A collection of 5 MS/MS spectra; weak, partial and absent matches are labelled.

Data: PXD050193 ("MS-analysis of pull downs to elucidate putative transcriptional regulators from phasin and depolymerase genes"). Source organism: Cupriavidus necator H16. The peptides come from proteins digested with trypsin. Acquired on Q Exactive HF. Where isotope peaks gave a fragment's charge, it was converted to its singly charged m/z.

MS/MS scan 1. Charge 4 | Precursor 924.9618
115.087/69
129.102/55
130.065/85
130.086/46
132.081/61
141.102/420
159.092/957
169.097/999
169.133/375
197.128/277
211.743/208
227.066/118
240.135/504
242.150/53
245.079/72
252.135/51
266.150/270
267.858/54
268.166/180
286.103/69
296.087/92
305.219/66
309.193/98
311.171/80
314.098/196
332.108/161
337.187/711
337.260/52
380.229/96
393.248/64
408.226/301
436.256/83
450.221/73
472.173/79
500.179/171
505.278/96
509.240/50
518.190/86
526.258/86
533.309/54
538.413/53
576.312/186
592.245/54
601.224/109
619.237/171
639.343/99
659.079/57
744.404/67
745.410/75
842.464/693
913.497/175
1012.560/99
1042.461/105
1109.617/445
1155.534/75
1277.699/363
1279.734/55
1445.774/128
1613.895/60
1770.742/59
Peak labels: [(129.102, "y1-18"), (130.086, "y1-17"), (159.092, "W immonium"), (227.066, "b2-18"), (240.135, "internal APA"), (242.150, "internal GAL"), (245.079, "b2"), (266.150, "internal PAP"), (268.166, "internal APV"), (311.171, "internal APAA"), (314.098, "b3-18"), (332.108, "b3"), (337.187, "internal PAAP"), (393.248, "internal PPVV"), (408.226, "internal PAAPA"), (436.256, "internal PAPVA"), (450.221, "y4"), (500.179, "b4-18"), (505.278, "internal PAAPAP"), (518.190, "b4"), (533.309, "internal PAPAPV"), (601.224, "b5-18"), (619.237, "b5"), (745.410, "y7"), (842.464, "y8"), (913.497, "y9"), (1012.560, "y10"), (1109.617, "y11"), (1277.699, "y13"), (1445.774, "y15"), (1613.895, "y17")]
Interpretation: [Acetyl]-DSSWTPATANALC[Carbamidomethyl]DGALAPAAPAPAPAPVAPPVVSSEK - 0.40

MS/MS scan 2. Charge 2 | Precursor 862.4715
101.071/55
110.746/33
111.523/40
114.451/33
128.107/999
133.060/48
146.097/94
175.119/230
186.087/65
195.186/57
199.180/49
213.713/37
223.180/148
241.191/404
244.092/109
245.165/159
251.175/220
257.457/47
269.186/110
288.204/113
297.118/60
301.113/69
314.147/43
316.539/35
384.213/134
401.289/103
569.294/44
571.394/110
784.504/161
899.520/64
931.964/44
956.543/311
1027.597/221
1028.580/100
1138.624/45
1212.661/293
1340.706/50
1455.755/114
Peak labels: [(101.071, "Q immonium"), (128.107, "a1"), (175.119, "y1"), (186.087, "internal QG"), (241.191, "a2"), (244.092, "internal DQ"), (251.175, "b2-18"), (269.186, "b2"), (288.204, "y2"), (301.113, "internal DQG"), (314.147, "internal QGQ"), (384.213, "b3"), (401.289, "y3"), (569.294, "b5"), (571.394, "y5"), (784.504, "y7"), (1027.597, "y10"), (1138.624, "y11-17"), (1212.661, "y12"), (1455.755, "y14")]
Interpretation: [Acetyl]-LLDQGQAGDNVGLLLR - 0.85
Formula: C74H126N22O25 | Theoretical neutral mass: 1722.9264 Da | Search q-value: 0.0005 | Order taken from the database: L1-L2, A7-D9, N10-V11, G12-L13

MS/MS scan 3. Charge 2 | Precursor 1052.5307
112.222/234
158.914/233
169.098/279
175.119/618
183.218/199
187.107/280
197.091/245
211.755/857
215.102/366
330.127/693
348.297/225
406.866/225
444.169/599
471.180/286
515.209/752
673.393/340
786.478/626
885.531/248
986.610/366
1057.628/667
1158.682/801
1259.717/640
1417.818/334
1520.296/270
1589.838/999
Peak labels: [(175.119, "y1"), (187.107, "a2"), (197.091, "b2-18"), (215.102, "b2"), (330.127, "b3"), (444.169, "b4"), (515.209, "b5"), (673.393, "y6"), (786.478, "y7"), (885.531, "y8"), (986.610, "y9"), (1057.628, "y10"), (1158.682, "y11"), (1259.717, "y12"), (1417.818, "y14"), (1589.838, "y16")]
Interpretation: [Delta:H(2)C(2)]-TSDNAGDGTTTATVLAQSIVR - 0.90
Theoretical neutral mass: 2103.0444 Da | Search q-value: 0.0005 | Order taken from the database: T1-S2, G6-D7, G8-T9, A16-V20

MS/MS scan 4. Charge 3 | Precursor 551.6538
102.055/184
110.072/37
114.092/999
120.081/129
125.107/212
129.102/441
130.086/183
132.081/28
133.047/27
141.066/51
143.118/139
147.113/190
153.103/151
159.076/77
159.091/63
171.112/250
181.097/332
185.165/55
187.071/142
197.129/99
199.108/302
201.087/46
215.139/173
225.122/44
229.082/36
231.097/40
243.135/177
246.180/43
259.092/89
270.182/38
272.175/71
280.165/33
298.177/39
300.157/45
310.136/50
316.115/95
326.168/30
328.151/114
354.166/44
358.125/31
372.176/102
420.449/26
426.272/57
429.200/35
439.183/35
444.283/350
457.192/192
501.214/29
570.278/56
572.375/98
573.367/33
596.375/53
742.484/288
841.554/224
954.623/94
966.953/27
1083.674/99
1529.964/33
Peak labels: [(102.055, "E immonium"), (114.092, "a1"), (129.102, "y1-18"), (130.086, "y1-17"), (147.113, "y1"), (159.076, "internal GE-28"), (171.112, "a2"), (181.097, "b2-18"), (187.071, "internal GE"), (199.108, "b2"), (215.139, "internal EI-28"), (225.122, "internal EI-18"), (231.097, "internal EE-28"), (243.135, "internal EI"), (246.180, "y2"), (259.092, "internal EE"), (270.182, "internal IVG"), (280.165, "internal PTV-18"), (298.177, "internal PTV"), (300.157, "a3"), (310.136, "b3-18"), (316.115, "internal GEE"), (328.151, "b3"), (354.166, "internal EEI-18"), (372.176, "internal EEI"), (426.272, "y4-18"), (429.200, "a4"), (439.183, "b4-18"), (444.283, "y4"), (457.192, "b4"), (570.278, "b5"), (572.375, "y5"), (742.484, "y7"), (841.554, "y8"), (954.623, "y9"), (1083.674, "y10")]
Interpretation: [Acetyl]-VGEEIEIVGIKPTVK - 0.85
Formula: C75H129N17O24 | Theoretical neutral mass: 1651.9396 Da | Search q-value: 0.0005 | Order taken from the database: V1-G2, G9-I10, P12-T13

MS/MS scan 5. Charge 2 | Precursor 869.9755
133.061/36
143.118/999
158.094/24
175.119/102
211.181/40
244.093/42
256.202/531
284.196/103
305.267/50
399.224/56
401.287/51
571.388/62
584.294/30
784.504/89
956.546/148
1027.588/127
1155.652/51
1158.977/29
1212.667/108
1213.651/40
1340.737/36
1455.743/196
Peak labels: [(143.118, "a1"), (158.094, "y1-17"), (175.119, "y1"), (244.093, "internal DQ"), (256.202, "a2"), (284.196, "b2"), (399.224, "b3"), (401.287, "y3"), (571.388, "y5"), (584.294, "b5"), (784.504, "y7"), (956.546, "y9"), (1027.588, "y10"), (1155.652, "y11"), (1212.667, "y12"), (1340.737, "y13"), (1455.743, "y14")]
Interpretation: [Carbamidomethyl]-LLDQGQAGDNVGLLLR - 0.65